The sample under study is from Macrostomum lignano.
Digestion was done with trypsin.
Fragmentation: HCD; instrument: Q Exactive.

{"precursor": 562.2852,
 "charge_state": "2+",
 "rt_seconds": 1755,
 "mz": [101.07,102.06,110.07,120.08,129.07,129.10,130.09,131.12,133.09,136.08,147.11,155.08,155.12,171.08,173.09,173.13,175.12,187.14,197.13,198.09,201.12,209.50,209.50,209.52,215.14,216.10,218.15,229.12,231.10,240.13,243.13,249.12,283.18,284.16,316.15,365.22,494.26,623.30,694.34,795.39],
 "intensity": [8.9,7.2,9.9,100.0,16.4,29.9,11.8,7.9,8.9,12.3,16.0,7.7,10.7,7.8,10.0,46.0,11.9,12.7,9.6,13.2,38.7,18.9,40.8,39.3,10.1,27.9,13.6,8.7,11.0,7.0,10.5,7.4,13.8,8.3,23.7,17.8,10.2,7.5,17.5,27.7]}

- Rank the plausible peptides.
  - AGSLTAEEFAK - 0.99

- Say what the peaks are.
  immonium F at 120.08; y2-17 at 201.12; y1-18 at 129.10; b3 at 216.10; y7 at 795.39; y3 at 365.22; y6 at 694.34; b2 at 129.07; y1 at 147.11; y2 at 218.15; b3-18 at 198.09; int(LT-28) at 187.14; y1-17 at 130.09; y4 at 494.26; int(LT) at 215.14; int(TA) at 173.09; int(LT-18) at 197.13; a2 at 101.07; int(TA-18) at 155.08; y5 at 623.30; immonium E at 102.06

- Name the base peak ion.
  m/z 120.08 is due to immonium F, that is, the immonium ion of phenylalanine.

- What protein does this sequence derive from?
  BTB domain-containing protein (A0A1I8HIE9), residues 402 to 412 (not unique: other genes encoding it, 4).

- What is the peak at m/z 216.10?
  The peak at m/z 216.10 belongs to b3, i.e. the first 3 residues (AGS), charge 1+.